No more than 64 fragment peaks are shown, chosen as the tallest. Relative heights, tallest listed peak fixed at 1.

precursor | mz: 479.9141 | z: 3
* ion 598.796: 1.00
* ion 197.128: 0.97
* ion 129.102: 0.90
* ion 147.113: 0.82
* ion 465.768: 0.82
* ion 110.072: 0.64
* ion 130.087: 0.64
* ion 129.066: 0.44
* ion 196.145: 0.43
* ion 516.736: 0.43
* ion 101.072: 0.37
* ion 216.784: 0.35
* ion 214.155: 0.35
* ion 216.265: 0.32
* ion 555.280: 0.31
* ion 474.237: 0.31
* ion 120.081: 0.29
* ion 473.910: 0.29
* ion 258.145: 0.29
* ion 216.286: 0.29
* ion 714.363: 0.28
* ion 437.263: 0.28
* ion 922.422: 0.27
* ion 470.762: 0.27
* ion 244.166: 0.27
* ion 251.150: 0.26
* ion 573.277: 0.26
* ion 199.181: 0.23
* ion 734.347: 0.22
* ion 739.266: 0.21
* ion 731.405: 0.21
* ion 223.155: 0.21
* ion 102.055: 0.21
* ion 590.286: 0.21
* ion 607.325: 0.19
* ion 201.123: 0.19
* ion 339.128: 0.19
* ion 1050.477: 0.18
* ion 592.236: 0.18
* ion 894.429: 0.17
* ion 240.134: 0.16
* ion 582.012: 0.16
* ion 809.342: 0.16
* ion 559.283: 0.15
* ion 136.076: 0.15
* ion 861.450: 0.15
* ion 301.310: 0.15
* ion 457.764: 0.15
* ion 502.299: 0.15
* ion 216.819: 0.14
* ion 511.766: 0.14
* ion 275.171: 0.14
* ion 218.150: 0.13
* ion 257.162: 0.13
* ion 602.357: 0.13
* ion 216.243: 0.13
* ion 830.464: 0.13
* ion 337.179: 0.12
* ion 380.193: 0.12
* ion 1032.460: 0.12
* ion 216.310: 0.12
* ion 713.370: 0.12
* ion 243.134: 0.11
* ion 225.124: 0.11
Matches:
1) QISSNRCFGGLQK (prob. 99%)
Modified residues: none
Monoisotopic mass: 1436.7194 Da
Error: +0.7 ppm
Bond coverage: 7 of 12
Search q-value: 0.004
Protein match: S-formylglutathione hydrolase (Esd, Q9R0P3)
Position in protein: 5-17
Precursor neutral mass: 1436.720 Da
Fragment matches:
* ion 598.796: 1.00 <y_11(2+)>
* ion 197.128: 0.97 <unknown>
* ion 129.102: 0.90 <y_1-H2O>
* ion 147.113: 0.82 <y_1>
* ion 465.768: 0.82 <unknown>
* ion 110.072: 0.64 <unknown>
* ion 130.087: 0.64 <y_1-NH3>
* ion 129.066: 0.44 <unknown>
* ion 196.145: 0.43 <unknown>
* ion 516.736: 0.43 <b_10-H2O(2+)>
* ion 101.072: 0.37 <a_1>
* ion 216.784: 0.35 <unknown>
* ion 214.155: 0.35 <a_2>
* ion 216.265: 0.32 <unknown>
* ion 555.280: 0.31 <y_10(2+)>
* ion 474.237: 0.31 <prec-NH3(3+)>
* ion 120.081: 0.29 <immonium F>
* ion 473.910: 0.29 <prec-H2O(3+)>
* ion 258.145: 0.29 <y_2-NH3>
* ion 216.286: 0.29 <unknown>
* ion 714.363: 0.28 <unknown>
* ion 437.263: 0.28 <unknown>
* ion 922.422: 0.27 <unknown>
* ion 470.762: 0.27 <unknown>
* ion 244.166: 0.27 <unknown>
* ion 251.150: 0.26 <unknown>
* ion 573.277: 0.26 <b_11-H2O(2+)>
* ion 199.181: 0.23 <unknown>
* ion 734.347: 0.22 <unknown>
* ion 739.266: 0.21 <unknown>
* ion 731.405: 0.21 <unknown>
* ion 223.155: 0.21 <unknown>
* ion 102.055: 0.21 <unknown>
* ion 590.286: 0.21 <y_11-NH3(2+)>
* ion 607.325: 0.19 <unknown>
* ion 201.123: 0.19 <unknown>
* ion 339.128: 0.19 <unknown>
* ion 1050.477: 0.18 <b_10>
* ion 592.236: 0.18 <unknown>
* ion 894.429: 0.17 <unknown>
* ion 240.134: 0.16 <unknown>
* ion 582.012: 0.16 <unknown>
* ion 809.342: 0.16 <unknown>
* ion 559.283: 0.15 <unknown>
* ion 136.076: 0.15 <unknown>
* ion 861.450: 0.15 <unknown>
* ion 301.310: 0.15 <unknown>
* ion 457.764: 0.15 <unknown>
* ion 502.299: 0.15 <y_5>
* ion 216.819: 0.14 <unknown>
* ion 511.766: 0.14 <y_9(2+)>
* ion 275.171: 0.14 <y_2>
* ion 218.150: 0.13 <unknown>
* ion 257.162: 0.13 <y_2-H2O>
* ion 602.357: 0.13 <unknown>
* ion 216.243: 0.13 <unknown>
* ion 830.464: 0.13 <unknown>
* ion 337.179: 0.12 <unknown>
* ion 380.193: 0.12 <unknown>
* ion 1032.460: 0.12 <b_10-H2O>
* ion 216.310: 0.12 <unknown>
* ion 713.370: 0.12 <unknown>
* ion 243.134: 0.11 <unknown>
* ion 225.124: 0.11 <b_2-NH3>

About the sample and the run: Taxonomy: Mus musculus. Sample conditions: strain: C57BL/10J; extract: SDS lysate, MED FASP LysC and trypsin digest. The protease used was trypsin. Spectra from Q Exactive HF, fragmentation method HCD.